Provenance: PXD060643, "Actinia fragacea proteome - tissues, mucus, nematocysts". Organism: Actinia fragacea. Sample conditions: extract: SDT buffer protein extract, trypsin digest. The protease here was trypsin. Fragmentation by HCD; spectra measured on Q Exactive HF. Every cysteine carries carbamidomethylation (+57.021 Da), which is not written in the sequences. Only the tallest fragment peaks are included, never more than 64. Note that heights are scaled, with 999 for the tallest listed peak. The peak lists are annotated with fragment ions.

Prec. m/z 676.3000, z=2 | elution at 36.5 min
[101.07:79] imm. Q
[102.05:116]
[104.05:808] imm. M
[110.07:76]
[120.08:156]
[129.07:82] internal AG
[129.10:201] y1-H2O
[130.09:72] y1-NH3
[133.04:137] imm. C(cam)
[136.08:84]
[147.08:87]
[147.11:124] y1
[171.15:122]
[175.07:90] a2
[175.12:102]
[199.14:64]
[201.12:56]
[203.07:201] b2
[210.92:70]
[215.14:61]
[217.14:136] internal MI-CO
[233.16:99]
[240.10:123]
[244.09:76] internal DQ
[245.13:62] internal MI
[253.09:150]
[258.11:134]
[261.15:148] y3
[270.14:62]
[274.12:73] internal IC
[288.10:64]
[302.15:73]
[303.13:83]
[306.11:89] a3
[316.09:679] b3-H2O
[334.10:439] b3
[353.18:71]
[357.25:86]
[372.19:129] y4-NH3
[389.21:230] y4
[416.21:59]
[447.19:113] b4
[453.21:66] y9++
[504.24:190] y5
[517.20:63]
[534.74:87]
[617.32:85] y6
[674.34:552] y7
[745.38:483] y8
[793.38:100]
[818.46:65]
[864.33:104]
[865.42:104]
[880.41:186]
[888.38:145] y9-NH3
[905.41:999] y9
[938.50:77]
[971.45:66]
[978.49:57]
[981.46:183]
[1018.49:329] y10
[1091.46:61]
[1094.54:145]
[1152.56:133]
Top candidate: DSMICAGLDQGGK
P(correct): 0.99
Calculated monoisotopic mass: 1350.5908 Da
Explained intensity: 67%
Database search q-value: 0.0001
Neutral mass: 1350.585 Da
Termini: one end was not made by the enzyme